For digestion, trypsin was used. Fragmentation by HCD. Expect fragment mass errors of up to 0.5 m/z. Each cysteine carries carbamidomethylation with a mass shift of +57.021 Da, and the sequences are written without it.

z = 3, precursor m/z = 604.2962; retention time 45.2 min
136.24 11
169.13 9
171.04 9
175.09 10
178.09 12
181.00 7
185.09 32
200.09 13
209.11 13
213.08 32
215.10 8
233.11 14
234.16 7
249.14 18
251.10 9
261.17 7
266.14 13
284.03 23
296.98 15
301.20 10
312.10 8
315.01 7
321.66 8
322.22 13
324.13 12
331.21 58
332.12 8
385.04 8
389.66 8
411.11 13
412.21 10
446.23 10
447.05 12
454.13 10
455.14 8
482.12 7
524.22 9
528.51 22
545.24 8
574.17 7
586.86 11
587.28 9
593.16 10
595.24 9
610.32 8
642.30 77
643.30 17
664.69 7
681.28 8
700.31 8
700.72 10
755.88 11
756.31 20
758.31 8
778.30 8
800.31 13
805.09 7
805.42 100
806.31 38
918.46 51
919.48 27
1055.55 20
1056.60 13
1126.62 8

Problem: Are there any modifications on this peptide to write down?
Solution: No, there is none to report.

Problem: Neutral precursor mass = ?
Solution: Neutral mass = 3 × (m/z − 1.00728) = 1809.867 Da.

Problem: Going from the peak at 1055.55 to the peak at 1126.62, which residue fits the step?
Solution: The spacing of 71.07 matches alanine (A), whose residue mass is 71.04.

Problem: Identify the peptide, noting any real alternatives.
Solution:
1. DPAQASDAHIYPVDVGR | confident

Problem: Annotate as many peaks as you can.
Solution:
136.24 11 n/a
169.13 9 n/a
171.04 9 n/a
175.09 10 y(1)
178.09 12 n/a
181.00 7 n/a
185.09 32 a(2)
200.09 13 n/a
209.11 13 n/a
213.08 32 b(2)
215.10 8 y(2)-17
233.11 14 n/a
234.16 7 n/a
249.14 18 n/a
251.10 9 n/a
261.17 7 n/a
266.14 13 b(3)-18
284.03 23 b(3)
296.98 15 n/a
301.20 10 n/a
312.10 8 n/a
315.01 7 n/a
321.66 8 y(6)^2+
322.22 13 n/a
324.13 12 n/a
331.21 58 y(3)
332.12 8 n/a
385.04 8 n/a
389.66 8 n/a
411.11 13 n/a
412.21 10 n/a
446.23 10 y(4)
447.05 12 b(9)^2+
454.13 10 n/a
455.14 8 n/a
482.12 7 n/a
524.22 9 n/a
528.51 22 y(9)^2+
545.24 8 y(5)
574.17 7 n/a
586.86 11 n/a
587.28 9 n/a
593.16 10 n/a
595.24 9 n/a
610.32 8 n/a
642.30 77 y(6)
643.30 17 y(6) isotope
664.69 7 y(12)^2+
681.28 8 n/a
700.31 8 n/a
700.72 10 y(13)^2+
755.88 11 n/a
756.31 20 b(8)
758.31 8 n/a
778.30 8 n/a
800.31 13 y(15)^2+
805.09 7 n/a
805.42 100 y(7)
806.31 38 y(7) isotope
918.46 51 y(8)
919.48 27 y(8) isotope
1055.55 20 y(9)
1056.60 13 y(9) isotope
1126.62 8 y(10)

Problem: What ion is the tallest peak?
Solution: The peak at m/z 805.42 is the ion y(7), which here means the last 7 residues (YPVDVGR), charge 1+.

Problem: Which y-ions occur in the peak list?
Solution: y1, y3, y4, y5, y6, y7, y8, y9, y10, y12, y13 and y15.

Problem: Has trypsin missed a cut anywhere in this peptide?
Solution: It has none.

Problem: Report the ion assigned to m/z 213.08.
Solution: The peak at m/z 213.08 is the ion b(2), which here means the first 2 residues (DP), charge 1+.